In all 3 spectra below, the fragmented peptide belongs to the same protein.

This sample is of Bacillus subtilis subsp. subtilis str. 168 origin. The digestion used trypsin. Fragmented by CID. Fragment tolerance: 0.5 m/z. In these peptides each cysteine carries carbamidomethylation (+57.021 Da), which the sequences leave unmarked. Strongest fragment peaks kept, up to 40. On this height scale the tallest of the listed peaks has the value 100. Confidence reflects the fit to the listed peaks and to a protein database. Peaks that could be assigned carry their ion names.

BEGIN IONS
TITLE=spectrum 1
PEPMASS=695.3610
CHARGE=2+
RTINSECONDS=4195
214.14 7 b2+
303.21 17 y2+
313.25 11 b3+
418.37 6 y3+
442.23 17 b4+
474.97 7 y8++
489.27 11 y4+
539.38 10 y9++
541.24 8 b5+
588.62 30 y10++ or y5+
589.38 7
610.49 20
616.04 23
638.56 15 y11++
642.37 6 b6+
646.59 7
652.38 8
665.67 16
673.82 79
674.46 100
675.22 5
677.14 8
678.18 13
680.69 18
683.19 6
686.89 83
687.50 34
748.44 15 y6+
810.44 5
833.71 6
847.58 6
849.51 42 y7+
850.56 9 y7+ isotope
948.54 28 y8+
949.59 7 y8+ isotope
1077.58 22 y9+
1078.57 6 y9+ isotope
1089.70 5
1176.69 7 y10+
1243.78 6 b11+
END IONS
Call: (carb)-AVVEVTCVADRK
Match confidence: 90%

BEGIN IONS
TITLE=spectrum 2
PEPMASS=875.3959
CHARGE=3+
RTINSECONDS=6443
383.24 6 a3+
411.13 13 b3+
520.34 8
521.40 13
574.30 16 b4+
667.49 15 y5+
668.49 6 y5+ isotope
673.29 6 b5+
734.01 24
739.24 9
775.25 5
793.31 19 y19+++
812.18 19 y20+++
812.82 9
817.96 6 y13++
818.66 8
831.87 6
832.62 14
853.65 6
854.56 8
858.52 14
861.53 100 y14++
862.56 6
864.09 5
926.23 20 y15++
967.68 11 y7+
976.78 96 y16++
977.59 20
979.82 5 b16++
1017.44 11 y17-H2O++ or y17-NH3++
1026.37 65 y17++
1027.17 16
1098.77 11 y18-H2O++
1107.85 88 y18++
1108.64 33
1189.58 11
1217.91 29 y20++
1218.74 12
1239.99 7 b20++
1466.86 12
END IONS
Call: (carb)-FGYYVTESSEHNAEYHPYFIK
Match confidence: 85%

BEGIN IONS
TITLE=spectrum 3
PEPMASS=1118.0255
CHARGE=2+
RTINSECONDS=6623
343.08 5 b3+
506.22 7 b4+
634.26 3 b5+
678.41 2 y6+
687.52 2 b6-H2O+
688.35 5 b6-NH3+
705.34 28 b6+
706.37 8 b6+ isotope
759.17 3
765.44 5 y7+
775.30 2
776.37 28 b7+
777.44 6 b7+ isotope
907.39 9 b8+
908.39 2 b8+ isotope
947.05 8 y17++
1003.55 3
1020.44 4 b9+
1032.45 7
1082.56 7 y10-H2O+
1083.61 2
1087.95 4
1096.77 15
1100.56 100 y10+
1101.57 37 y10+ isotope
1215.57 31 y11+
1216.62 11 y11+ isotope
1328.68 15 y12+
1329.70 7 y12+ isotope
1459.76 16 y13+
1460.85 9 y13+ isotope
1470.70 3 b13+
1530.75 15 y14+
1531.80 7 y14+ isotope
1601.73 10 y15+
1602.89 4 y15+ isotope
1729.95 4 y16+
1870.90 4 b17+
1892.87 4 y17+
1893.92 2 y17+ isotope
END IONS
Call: (carb)-EAVYQAAMLDPHTSAELSMK
Match confidence: 90%

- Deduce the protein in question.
  Alpha-galactosidase (melA, O34645).

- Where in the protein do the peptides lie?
  FGYYVTESSEHNAEYHPYFIK (241-261), AVVEVTCVADRK (343-354), EAVYQAAMLDPHTSAELSMK (392-411).

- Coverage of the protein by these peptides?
  53 of 432 residues; coverage 12%.